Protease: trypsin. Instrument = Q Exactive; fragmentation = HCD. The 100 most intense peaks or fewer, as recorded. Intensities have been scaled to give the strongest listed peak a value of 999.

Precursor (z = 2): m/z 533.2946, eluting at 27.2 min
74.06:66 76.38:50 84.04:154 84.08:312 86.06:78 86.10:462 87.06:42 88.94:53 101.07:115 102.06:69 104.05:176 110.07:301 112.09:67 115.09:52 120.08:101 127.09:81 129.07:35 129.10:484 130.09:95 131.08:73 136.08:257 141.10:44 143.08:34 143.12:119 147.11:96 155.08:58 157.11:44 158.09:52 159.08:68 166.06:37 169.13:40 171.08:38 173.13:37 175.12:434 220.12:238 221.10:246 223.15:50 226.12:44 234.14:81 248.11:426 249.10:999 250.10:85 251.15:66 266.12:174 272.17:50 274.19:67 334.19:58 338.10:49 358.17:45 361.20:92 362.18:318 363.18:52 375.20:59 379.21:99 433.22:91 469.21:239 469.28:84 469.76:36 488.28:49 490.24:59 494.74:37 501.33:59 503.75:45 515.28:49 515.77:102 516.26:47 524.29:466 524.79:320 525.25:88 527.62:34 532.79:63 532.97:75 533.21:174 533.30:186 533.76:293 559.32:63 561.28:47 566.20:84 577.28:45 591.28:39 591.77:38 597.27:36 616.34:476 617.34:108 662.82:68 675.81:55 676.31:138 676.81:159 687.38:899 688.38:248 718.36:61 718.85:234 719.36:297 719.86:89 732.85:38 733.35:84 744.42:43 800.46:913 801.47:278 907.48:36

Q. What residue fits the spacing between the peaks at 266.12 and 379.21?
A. Gap 113.09: leucine or isoleucine (L/I), residue mass 113.08.

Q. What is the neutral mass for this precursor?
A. 1064.575 Da, found by subtracting 1.00728 from the m/z and multiplying the difference by 2.

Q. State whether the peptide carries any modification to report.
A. No modifications to list.

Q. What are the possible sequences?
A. QHLAGAIAER
Estimated probability: 99%
Competing matches: none found

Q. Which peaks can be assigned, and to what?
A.
- b2-NH3, 249.10
- y8, 800.46
- y7, 687.38
- y6, 616.34
- precursor-H2O++, 524.29
- L/I immonium, 86.10
- y1, 175.12
- b2-H2O, 248.11
- precursor-H2O++ M+1, 524.79
- b3-NH3, 362.18
- H immonium, 110.07
- y8 M+1, 801.47
- y7 M+1, 688.38
- b2, 266.12
- E-H2O immonium, 84.04
- a1, 101.07
- y6 M+1, 617.34
- b3, 379.21
- b3-H2O, 361.20
- b4-NH3, 433.22
- b2-NH3 M+1, 250.10
- E immonium, 102.06
- R-NH3 immonium, 112.09
- HL internal, 251.15
- y5, 559.32
- y3, 375.20
- b5-NH3, 490.24
- y1-NH3, 158.09
- b3-NH3 M+1, 363.18
- HL-CO internal, 223.15
- y4, 488.28
- b6-NH3, 561.28
- y3-NH3, 358.17
- y1-H2O, 157.11
- b8-H2O, 744.42
- AG internal, 129.07

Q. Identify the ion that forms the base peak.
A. The ion b2-NH3 gives the peak at m/z 249.10; it corresponds to the first 2 residues (QH), charge 1+ after loss of ammonia.

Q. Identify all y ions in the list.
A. y1, y3, y4, y5, y6, y7 and y8.

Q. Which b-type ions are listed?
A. b2 and b3.